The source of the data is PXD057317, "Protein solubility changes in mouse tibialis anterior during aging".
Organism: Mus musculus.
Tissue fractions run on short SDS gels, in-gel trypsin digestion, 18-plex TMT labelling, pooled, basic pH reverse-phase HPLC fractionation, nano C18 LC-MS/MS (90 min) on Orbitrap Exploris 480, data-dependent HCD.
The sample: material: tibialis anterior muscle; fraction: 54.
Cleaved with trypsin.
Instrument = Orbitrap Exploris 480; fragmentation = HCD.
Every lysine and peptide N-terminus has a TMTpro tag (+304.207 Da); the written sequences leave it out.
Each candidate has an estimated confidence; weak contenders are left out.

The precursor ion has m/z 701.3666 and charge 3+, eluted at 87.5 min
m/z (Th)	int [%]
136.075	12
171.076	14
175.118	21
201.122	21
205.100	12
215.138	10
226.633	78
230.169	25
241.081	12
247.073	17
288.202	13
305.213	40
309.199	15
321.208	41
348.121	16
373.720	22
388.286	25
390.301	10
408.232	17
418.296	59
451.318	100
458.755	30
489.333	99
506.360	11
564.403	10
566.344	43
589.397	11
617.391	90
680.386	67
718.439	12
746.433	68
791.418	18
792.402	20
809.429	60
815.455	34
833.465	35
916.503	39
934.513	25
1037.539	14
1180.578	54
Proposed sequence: LAQESTMDIENDK
Confidence: 0.99
Chemical formula: C76[13C]14H150N18[15N]4O32S
Precursor error: -3.7 ppm
Explained intensity: 71%
Neutral mass: 2101.078 Da
Peaks accounted for: y1 451.318, b2 489.333, b3 617.391, b4 746.433, y3 680.386, y4 809.429, b1 418.296, b8 1180.578, y2 566.344, tag ion 305.213, b6-18 916.503, b5 833.465, b5-18 815.455, b6 934.513, y4-17 792.402, y4-18 791.418, internal MD 247.073, internal TMD 348.121, y6 1037.539, a4 718.439, a3 589.397, a1 390.301